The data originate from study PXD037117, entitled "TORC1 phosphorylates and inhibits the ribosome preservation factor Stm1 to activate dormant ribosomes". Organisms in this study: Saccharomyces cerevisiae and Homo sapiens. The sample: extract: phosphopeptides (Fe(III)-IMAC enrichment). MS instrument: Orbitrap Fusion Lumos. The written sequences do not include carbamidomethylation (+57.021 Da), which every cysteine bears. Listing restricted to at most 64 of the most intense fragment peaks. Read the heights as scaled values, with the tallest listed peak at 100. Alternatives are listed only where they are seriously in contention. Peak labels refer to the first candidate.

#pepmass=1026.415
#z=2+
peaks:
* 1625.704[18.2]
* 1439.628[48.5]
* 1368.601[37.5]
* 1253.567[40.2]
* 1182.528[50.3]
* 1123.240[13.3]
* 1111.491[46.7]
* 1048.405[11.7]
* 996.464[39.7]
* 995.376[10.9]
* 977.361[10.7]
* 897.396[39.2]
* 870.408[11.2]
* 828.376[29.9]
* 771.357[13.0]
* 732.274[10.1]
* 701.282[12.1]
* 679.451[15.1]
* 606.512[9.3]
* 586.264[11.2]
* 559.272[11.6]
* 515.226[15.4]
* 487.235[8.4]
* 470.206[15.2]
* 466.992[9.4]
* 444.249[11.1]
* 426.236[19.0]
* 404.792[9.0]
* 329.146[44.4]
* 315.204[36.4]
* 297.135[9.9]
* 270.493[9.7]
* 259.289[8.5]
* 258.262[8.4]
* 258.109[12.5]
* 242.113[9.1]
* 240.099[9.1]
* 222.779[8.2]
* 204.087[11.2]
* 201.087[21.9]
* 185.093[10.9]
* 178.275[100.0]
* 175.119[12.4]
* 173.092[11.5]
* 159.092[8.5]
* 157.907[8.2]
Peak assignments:
ion	m/z
y3	315.204
y4	444.249
y5	559.272
y7	771.357
y8	828.376
y9	995.376
b2	201.087
b3	329.146
b4	515.226
b5	586.264
y4-H2O	426.236
y9-H3PO4	897.396
y9-H2O	977.361
y10-H3PO4	996.464
y11-H3PO4	1111.491
y12-H3PO4	1182.528
y13-H3PO4	1253.567
y14-H3PO4	1368.601
y15-H3PO4	1439.628
y16-H3PO4	1625.704
a2	173.092
a4	487.235
internal-EQ-H2O	240.099
internal-EQ	258.109
imm W	159.092
Top hit: AEQWADAADVS(+79.97)GPDDEPAK (confidence 99%)
Calculated monoisotopic mass: 2050.8157 Da